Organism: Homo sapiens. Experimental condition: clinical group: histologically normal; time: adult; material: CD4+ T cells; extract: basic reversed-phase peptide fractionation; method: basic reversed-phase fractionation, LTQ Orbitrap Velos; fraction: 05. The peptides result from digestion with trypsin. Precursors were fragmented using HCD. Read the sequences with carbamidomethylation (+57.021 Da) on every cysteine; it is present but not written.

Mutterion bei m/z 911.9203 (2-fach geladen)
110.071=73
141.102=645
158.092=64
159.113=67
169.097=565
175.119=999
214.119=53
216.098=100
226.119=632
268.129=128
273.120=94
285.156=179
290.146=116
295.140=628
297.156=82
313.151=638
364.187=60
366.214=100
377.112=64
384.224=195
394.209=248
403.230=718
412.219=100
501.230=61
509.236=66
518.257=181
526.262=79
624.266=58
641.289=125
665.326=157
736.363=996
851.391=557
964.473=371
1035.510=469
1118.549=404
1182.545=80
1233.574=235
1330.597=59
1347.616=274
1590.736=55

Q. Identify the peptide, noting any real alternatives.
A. PAGSVNDM[Oxidation]ALDAFDLDR (confidence 99%)

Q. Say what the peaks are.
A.
141.102	a(2)
158.092	y(1)-NH3
169.097	b(2)
175.119	y(1)
214.119	internal VN
216.098	internal AGS
226.119	b(3)
273.120	y(2)-NH3
285.156	a(4)
290.146	y(2)
295.140	b(4)-H2O
313.151	b(4)
377.112	internal NDM[Oxidation]
384.224	a(5)
394.209	b(5)-H2O
403.230	y(3)
412.219	b(5)
501.230	y(4)-NH3
509.236	b(6)-NH3
518.257	y(4)
526.262	b(6)
624.266	b(7)-NH3
641.289	b(7)
665.326	y(5)
736.363	y(6)
851.391	y(7)
964.473	y(8)
1035.510	y(9)
1118.549	y(10)-CH4SO
1182.545	y(10)
1233.574	y(11)-CH4SO
1347.616	y(12)-CH4SO
1590.736	y(15)-CH4SO